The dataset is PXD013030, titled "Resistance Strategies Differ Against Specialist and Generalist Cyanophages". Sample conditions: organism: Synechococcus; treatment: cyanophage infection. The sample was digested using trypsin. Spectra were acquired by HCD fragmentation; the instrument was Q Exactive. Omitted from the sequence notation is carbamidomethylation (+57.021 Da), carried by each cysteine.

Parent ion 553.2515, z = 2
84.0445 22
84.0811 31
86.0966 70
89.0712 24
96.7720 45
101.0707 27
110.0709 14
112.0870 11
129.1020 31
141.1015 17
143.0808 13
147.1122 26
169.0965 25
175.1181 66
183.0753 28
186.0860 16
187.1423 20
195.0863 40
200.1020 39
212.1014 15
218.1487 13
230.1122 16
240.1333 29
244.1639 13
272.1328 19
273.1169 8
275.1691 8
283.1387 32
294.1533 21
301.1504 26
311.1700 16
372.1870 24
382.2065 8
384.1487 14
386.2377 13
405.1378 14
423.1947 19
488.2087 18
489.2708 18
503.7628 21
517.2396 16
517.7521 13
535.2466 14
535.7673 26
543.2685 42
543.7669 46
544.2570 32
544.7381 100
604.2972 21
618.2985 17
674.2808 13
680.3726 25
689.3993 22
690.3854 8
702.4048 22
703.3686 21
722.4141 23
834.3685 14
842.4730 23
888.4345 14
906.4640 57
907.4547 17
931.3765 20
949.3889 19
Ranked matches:
#1 RDSEWQER | 65%
Annotated peaks:
y1+ 175.1181
y4+ 618.2985
y6+ 834.3685
y7+ 949.3889
b2+ 272.1328
b4+ 488.2087
b5+ 674.2808
b7+ 931.3765
prec-H2O++ 544.2570
prec-NH3++ 544.7381
immonium E-H2O 84.0445
immonium Q 101.0707
immonium R-NH3 112.0870